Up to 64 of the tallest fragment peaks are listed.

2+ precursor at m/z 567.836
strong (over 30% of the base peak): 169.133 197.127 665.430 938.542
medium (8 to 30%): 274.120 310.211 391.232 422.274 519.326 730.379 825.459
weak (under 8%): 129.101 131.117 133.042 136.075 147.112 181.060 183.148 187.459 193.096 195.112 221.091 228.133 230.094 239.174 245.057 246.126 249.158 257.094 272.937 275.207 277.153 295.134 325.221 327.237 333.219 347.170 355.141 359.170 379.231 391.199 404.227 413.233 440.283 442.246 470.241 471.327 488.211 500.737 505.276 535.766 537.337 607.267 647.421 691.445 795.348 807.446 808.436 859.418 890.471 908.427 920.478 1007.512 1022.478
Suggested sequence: [Delta:H(2)C(2)]-AVLC[Carbamidomethyl]PPPVKK
Confidence in the match: 85%
Modified residues: an acetaldehyde adduct on the N-terminus and carbamidomethylation on C4
Calculated mass: 1133.6631 Da
Cleavages seen: 6 of 9
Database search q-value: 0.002
Measured neutral mass: 1133.657 Da
Order not shown by the fragments: A1-V2, P7-V8
Peak annotations: 129.101 -> y1-H2O; 133.042 -> imm C(cam); 147.112 -> y1; 169.133 -> a2; 195.112 -> PP internal; 197.127 -> b2; 246.126 -> LC[Carbamidomethyl]-CO internal; 274.120 -> LC[Carbamidomethyl] internal; 275.207 -> y2; 310.211 -> b3; 325.221 -> PVK internal; 333.219 -> y6^2; 355.141 -> C[Carbamidomethyl]PP internal; 391.232 -> PPPV internal; 413.233 -> y7^2; 422.274 -> PPVK internal; 442.246 -> a4; 470.241 -> b4; 471.327 -> y4; 519.326 -> PPPVK internal; 665.430 -> y6; 808.436 -> y7-NH3; 825.459 -> y7; 938.542 -> y8

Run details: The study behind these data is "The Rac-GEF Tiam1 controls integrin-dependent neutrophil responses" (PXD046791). Source species: Mus musculus. Recorded for this sample: material: neutrophils; treatment: fMLP; bait GST-Rac1-G15A; extract: GST-Rac1-G15A pull-down, high-pH reversed-phase fractions. Digestion of the proteins employed trypsin. Acquisition details: instrument Orbitrap Fusion Lumos, fragmentation HCD.